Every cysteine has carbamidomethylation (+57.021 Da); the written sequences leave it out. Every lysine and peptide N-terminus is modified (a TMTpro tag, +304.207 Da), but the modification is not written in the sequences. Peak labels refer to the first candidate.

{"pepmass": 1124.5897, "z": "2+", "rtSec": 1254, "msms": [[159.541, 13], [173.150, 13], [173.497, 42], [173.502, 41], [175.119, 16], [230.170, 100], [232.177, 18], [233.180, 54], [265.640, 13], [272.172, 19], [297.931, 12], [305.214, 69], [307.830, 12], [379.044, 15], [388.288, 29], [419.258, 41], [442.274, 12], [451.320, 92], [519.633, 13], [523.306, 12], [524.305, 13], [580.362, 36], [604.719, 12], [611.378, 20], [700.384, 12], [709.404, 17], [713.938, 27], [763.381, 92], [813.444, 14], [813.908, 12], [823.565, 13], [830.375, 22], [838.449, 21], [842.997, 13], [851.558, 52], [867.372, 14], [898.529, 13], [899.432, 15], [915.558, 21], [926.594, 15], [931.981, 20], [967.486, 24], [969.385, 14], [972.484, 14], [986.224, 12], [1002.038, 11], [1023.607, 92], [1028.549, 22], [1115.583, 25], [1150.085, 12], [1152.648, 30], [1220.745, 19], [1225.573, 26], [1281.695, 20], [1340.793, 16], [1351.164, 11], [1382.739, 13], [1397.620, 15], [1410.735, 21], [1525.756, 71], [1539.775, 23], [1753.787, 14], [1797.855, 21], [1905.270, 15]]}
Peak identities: y1 at 451.320, y2 at 580.362, y3 at 709.404, y4 at 838.449, y5 at 967.486, y7 at 1225.573, y9 at 1397.620, b1 at 419.258, b2 at 851.558, b4 at 1023.607, b5 at 1152.648, b6 at 1281.695, b7 at 1410.735, b8 at 1539.775, b10 at 1797.855, b10^2 at 899.432, a2 at 823.565, a7 at 1382.739, prec-18^2 at 1115.583, whole tag at 305.214
Matches:
1. NKGDEEEEEEK | 99%
Modifications: only the fixed ones
Molecular formula: C76[13C]21H157N17[15N]6O36
Error: -1.8 ppm
Explained intensity: 40%
Bond coverage: 9 of 10
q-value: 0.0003
Protein match: Calnexin (Canx, P35565)
Location: 536-546
Organism: Rattus norvegicus
Neutral mass: 2247.165 Da
Residues the ladder does not order: G3-D4

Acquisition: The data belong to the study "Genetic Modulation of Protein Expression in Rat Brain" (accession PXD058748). Organism: Rattus norvegicus. The sample: material: whole brain. The proteins underwent trypsin digestion. Run on Orbitrap Fusion, fragmented with HCD.